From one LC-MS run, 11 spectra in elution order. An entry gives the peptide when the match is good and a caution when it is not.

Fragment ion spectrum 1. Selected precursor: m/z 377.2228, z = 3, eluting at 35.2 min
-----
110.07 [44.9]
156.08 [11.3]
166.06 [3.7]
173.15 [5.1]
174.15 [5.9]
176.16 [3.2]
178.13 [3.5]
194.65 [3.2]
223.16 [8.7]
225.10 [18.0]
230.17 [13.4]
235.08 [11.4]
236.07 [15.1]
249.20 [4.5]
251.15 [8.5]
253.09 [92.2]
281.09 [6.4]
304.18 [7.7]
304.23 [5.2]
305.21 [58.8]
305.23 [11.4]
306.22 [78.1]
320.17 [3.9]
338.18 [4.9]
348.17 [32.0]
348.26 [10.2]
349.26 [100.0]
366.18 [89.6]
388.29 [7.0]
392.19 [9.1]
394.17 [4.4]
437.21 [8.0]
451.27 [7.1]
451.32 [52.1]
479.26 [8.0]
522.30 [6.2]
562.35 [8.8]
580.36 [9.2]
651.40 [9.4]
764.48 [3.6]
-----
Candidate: LDHLAEK(+304.21) - firm, 99%
PTMs: a TMTpro tag on K7 | Chemical formula: C44[13C]7H85N11[15N]2O15 | Bond coverage: 4 of 6
Explained peaks:
110.07 Imm-H
305.21 whole tag
338.18 a3+
348.17 b3-H2O+
366.18 b3+
437.21 DHLA internal
451.27 a4+
451.32 y1+
479.26 b4+
562.35 y2-H2O+
580.36 y2+
651.40 y3+
764.48 y4+

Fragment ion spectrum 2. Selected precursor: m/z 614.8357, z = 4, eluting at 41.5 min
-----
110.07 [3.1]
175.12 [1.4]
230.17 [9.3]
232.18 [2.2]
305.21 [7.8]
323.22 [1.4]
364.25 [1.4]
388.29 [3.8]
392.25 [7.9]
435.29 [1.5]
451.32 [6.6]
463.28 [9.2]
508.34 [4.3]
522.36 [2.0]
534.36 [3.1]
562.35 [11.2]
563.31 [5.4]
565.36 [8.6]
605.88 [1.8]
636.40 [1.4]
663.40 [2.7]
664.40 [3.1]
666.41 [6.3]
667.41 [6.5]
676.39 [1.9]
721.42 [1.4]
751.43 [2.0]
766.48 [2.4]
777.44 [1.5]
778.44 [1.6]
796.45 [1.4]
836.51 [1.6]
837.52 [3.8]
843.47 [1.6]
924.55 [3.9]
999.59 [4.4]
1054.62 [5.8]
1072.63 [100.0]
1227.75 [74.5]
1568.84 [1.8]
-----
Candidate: (+304.21)-SGNLTEDDK(+304.21)HN(+0.98)NAK(+304.21) - good, 85%
PTMs: a TMTpro tag on the N-terminus, a TMTpro tag on K9, deamidation on N11 and a TMTpro tag on K14 | Chemical formula: C85[13C]21H173N23[15N]6O36 | Bond coverage: 9 of 13 | Protein match: Plastin-3 (Pls3, Q99K51)
Explained peaks:
110.07 Imm-H
305.21 whole tag
364.25 a1+
392.25 b1+
451.32 y1+
522.36 y2+
563.31 b3+
636.40 y3+
676.39 b4+
751.43 y4+
777.44 b5+
1568.84 b9+

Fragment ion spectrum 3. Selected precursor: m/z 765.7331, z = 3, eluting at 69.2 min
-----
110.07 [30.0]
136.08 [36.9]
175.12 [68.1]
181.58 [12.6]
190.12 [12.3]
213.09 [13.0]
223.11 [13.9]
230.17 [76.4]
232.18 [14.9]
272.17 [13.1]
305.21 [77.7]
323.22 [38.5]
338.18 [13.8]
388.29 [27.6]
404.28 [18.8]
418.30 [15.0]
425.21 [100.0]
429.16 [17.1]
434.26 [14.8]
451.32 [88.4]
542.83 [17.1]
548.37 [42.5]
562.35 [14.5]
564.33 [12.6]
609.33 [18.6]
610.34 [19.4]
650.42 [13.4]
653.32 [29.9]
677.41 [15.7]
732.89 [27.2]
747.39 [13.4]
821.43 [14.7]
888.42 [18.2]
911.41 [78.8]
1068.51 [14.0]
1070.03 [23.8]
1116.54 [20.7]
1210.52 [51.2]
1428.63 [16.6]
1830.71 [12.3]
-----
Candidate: (+304.21)-K(+304.21)EFAPSDEELDSYR as its M+1 isotope - firm, 99%
PTMs: a TMTpro tag on the N-terminus and a TMTpro tag on K1 | Chemical formula: C89[13C]14H158N20[15N]4O34 | Bond coverage: 7 of 13 | Protein match: Sperm-associated antigen 7 (Spag7, Q7TNE3)
Explained peaks:
136.08 Imm-Y
175.12 y1+
305.21 whole tag
338.18 y2+
425.21 y3+
429.16 PSDE internal
542.83 b4++
653.32 y5+
821.43 b9++
911.41 y7+
1210.52 y10+
1428.63 y12+

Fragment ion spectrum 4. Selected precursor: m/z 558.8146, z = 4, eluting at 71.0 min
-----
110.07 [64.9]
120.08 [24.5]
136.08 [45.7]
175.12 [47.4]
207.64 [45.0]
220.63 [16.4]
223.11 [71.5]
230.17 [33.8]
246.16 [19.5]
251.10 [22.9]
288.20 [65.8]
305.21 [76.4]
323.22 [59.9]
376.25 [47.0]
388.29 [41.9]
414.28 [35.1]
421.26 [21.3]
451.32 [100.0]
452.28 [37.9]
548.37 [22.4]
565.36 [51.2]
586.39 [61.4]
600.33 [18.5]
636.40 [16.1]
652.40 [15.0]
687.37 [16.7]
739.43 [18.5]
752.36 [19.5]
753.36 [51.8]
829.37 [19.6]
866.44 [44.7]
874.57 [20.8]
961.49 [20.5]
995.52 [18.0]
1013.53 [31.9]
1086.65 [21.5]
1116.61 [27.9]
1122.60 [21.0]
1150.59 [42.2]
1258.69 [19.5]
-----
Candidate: (+304.21)-H(+15.99)QAQIDHYLGLANK(+304.21) - speculative, 35%
Explained peaks:
110.07 Imm-H
136.08 Imm-Y
305.21 whole tag
451.32 y1+
565.36 y2+
636.40 y3+
995.52 b6-H2O+
1013.53 b6+
1122.60 a7+
1150.59 b7+

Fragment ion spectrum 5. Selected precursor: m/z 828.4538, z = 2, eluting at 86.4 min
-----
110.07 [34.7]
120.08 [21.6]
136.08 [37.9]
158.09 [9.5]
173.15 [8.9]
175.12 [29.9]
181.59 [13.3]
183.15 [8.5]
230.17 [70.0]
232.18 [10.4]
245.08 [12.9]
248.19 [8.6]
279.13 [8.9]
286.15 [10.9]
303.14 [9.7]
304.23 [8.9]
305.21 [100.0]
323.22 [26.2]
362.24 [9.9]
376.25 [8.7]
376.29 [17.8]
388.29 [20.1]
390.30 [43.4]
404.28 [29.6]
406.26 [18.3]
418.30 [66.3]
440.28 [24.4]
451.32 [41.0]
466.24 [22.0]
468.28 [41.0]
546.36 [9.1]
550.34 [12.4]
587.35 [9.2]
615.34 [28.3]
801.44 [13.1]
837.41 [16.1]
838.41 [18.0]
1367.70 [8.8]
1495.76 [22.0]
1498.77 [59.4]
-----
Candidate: (+304.21)-VISVDELEYRQ as its M+1 isotope - tentative, 55%
Explained peaks:
136.08 Imm-Y
286.15 y2-NH3+
305.21 whole tag
376.29 a1+
404.28 b1+
466.24 y3+
837.41 y6+
838.41 y6+ 13C

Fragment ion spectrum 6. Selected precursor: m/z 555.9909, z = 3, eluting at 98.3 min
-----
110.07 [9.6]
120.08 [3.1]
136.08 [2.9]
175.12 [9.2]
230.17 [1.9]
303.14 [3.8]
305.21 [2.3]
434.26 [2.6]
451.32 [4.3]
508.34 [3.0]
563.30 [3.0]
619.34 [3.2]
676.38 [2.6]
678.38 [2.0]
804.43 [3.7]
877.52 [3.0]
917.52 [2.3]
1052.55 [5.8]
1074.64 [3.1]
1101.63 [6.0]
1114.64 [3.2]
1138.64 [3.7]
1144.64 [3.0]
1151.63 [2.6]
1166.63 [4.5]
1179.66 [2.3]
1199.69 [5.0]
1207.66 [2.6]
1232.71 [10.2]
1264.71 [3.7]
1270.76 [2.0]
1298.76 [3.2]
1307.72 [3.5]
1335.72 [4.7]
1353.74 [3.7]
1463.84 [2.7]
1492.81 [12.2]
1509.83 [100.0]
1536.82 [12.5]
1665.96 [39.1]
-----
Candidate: no reliable match

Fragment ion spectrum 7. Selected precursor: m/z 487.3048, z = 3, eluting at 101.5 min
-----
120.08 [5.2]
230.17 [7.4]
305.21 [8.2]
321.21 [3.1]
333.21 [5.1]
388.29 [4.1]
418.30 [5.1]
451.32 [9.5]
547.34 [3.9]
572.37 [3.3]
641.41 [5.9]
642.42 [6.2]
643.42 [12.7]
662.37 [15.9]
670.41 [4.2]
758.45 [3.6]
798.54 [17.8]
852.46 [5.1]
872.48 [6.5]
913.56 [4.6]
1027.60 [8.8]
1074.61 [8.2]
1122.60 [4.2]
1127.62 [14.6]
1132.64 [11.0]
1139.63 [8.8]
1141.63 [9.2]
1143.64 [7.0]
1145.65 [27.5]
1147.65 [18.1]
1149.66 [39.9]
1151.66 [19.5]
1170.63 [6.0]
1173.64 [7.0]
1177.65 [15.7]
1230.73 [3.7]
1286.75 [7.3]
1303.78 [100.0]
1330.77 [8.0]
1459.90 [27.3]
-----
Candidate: unassigned

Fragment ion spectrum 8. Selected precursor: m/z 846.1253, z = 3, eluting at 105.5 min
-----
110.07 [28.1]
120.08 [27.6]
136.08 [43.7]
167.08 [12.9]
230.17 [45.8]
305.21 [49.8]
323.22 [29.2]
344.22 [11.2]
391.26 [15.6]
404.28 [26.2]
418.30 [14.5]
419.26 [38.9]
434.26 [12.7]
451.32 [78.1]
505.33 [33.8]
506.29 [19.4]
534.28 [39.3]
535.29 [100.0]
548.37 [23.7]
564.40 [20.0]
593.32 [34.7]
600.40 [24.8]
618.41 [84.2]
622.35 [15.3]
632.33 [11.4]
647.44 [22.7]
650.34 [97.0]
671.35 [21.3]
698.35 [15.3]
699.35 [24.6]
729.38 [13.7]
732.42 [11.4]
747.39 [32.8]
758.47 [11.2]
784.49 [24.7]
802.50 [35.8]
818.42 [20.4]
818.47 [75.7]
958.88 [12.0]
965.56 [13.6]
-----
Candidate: (+304.21)-VTLPSYLAN(+0.98)GGDGFQM(+15.99)IK(+304.21) - fair, 80%
Explained peaks:
120.08 Imm-F
136.08 Imm-Y
305.21 whole tag
404.28 b1+
451.32 y1+
505.33 b2+
564.40 y2+
600.40 b3-H2O+
618.41 b3+
647.44 y3-CH4SO+
784.49 b5-H2O+
802.50 b5+
965.56 b6+

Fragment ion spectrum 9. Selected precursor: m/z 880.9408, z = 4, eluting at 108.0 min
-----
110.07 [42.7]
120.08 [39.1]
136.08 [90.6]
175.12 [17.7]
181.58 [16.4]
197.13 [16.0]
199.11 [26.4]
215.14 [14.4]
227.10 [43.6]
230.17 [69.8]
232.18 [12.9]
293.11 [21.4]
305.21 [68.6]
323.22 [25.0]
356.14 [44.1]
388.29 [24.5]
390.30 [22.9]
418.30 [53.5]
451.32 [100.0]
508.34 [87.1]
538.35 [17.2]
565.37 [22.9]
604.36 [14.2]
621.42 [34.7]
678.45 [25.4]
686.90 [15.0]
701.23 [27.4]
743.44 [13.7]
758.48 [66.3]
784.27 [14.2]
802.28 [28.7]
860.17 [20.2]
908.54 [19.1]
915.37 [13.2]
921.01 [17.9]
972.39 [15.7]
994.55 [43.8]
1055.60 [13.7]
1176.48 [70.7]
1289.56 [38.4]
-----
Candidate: MGEDMHTIGFGIYEVPEELTGQTNIHLGK(+304.21) - good, 90%
PTMs: a TMTpro tag on K29 | Chemical formula: C149[13C]7H243N37[15N]2O49S2 | Bond coverage: 13 of 28
Explained peaks:
110.07 Imm-H
120.08 Imm-F
136.08 Imm-Y
197.13 VP internal
199.11 PE-CO internal
215.14 TI internal
227.10 PE internal
293.11 YE internal
305.21 whole tag
356.14 PEE internal
451.32 y1+
508.34 y2+
621.42 y3+
686.90 y10++
701.23 b6+
743.44 y11++
758.48 y4+
784.27 b7-H2O+
802.28 b7+
915.37 b8+
921.01 y14++
972.39 b9+
1176.48 b11+
1289.56 b12+

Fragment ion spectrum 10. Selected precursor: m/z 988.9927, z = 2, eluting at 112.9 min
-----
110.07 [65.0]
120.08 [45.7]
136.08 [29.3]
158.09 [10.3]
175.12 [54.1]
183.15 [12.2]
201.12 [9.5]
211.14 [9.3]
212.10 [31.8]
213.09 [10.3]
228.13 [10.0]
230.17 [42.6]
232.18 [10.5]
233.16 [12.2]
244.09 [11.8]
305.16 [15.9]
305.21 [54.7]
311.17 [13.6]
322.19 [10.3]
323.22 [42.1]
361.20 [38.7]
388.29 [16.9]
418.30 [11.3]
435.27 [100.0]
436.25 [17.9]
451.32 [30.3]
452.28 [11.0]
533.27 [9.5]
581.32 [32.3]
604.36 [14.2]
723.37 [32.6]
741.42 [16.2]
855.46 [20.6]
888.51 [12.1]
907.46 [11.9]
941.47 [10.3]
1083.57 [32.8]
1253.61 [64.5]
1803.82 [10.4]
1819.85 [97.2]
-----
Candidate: (+304.21)-MATDFAENELDLFR as its M+1 isotope - good, 90%
PTMs: a TMTpro tag on the N-terminus | Chemical formula: C81[13C]7H135N19[15N]2O28S | Bond coverage: 6 of 13 | Protein match: Non-structural maintenance of chromosomes element 1 homolog (Nsmce1, Q9D720)
Explained peaks:
120.08 Imm-F
158.09 y1-NH3+
175.12 y1+
305.16 y2-NH3+
305.21 whole tag
322.19 y2+
435.27 y3+
436.25 b1+
533.27 y4-NH3+
723.37 b4+
941.47 b6+
1253.61 y10+

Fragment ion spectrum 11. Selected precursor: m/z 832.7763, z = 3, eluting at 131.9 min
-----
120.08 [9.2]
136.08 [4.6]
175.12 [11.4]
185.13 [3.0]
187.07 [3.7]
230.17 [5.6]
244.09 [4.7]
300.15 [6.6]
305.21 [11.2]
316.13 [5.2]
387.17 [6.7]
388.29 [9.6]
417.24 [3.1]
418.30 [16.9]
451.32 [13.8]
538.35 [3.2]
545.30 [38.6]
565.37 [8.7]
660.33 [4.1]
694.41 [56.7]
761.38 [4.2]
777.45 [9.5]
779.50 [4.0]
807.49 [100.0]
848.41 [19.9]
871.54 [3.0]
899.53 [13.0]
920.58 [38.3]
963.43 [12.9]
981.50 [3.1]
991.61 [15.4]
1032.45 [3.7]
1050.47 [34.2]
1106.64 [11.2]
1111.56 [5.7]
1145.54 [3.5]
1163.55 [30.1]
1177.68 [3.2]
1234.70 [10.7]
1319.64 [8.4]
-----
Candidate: (+304.21)-IFELLADAGVISDSTN(+0.98)GALER - firm, 99%
PTMs: a TMTpro tag on the N-terminus and deamidation on N16 | Chemical formula: C103[13C]7H179N25[15N]2O38 | Bond coverage: 18 of 20 | Protein match: Protein furry homolog (Fry, E9Q8I9)
Explained peaks:
120.08 Imm-F
175.12 y1+
185.13 LA internal
187.07 AD internal
244.09 DAG internal
300.15 LAD internal
305.21 whole tag
417.24 y3+
418.30 b1+
545.30 y5+
565.37 b2+
660.33 y6+
694.41 b3+
761.38 y7+
779.50 a4+
807.49 b4+
848.41 y8+
920.58 b5+
963.43 y9+
991.61 b6+
1032.45 y10-H2O+
1050.47 y10+
1106.64 b7+
1145.54 y11-H2O+
1163.55 y11+
1177.68 b8+
1234.70 b9+
1319.64 y13+

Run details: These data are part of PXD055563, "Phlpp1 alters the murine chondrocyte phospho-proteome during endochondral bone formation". The sample is from Mus musculus. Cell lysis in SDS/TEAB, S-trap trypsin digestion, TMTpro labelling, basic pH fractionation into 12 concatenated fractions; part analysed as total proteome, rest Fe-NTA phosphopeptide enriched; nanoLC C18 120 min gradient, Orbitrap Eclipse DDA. Experimental condition: material: chondrocytes; extract: total protein (unenriched); fraction: 10. For digestion, trypsin was used.